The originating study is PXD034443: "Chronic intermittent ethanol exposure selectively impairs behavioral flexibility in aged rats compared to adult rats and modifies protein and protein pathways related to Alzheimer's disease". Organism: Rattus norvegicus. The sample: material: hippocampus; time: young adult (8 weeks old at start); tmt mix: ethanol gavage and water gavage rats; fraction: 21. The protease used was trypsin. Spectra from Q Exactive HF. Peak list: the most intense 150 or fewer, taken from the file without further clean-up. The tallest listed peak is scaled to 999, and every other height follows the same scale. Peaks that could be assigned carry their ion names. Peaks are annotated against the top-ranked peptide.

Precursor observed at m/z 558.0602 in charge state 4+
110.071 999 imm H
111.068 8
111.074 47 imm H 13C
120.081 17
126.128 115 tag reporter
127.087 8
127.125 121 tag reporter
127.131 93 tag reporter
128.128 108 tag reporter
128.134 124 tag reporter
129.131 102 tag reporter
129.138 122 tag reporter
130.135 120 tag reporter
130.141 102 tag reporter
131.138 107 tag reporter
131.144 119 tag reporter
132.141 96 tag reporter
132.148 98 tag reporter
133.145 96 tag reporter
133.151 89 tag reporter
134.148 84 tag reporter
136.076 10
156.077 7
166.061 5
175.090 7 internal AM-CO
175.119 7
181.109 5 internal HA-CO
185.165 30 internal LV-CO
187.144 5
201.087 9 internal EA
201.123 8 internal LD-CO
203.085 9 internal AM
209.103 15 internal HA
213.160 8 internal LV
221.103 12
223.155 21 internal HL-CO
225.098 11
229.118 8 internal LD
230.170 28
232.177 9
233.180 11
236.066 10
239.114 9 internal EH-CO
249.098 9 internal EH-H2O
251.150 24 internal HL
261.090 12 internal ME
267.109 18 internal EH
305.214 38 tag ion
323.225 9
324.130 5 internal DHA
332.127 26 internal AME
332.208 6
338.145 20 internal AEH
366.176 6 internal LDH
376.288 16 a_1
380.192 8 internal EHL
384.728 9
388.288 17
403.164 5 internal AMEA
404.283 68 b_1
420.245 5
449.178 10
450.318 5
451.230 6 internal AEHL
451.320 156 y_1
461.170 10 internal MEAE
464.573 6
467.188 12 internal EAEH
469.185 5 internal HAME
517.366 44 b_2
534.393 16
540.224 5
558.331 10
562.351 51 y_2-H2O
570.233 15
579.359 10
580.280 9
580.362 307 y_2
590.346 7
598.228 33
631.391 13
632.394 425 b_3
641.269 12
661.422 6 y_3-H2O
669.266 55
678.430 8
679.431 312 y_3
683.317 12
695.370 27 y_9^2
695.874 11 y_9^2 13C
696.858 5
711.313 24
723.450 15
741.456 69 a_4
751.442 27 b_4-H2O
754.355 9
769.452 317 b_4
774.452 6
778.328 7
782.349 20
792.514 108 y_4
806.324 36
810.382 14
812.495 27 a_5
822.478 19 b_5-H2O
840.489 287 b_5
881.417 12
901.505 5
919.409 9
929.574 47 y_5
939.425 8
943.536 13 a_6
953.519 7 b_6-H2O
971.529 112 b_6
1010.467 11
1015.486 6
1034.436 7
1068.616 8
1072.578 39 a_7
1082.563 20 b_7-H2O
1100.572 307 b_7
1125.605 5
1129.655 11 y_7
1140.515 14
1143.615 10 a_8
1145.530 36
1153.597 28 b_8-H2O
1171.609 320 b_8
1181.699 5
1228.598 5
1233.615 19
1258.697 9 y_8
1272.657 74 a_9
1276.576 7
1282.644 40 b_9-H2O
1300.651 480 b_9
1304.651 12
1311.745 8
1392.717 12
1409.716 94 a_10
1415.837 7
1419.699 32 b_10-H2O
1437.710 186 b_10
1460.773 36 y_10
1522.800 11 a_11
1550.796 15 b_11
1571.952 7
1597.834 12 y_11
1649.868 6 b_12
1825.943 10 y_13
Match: [TMTpro]-VLDHAMEAEHLVEK[TMTpro]
Estimated confidence: 99%
Mods: a TMTpro tag on the N-terminus and a TMTpro tag on K14
Explained intensity: 91%
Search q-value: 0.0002
Protein match: Spectrin beta chain, non-erythrocytic 2 (Sptbn2, Q9QWN8)
Organism: Rattus norvegicus
Measured neutral mass: 2228.212 Da
Order not shown by the fragments: none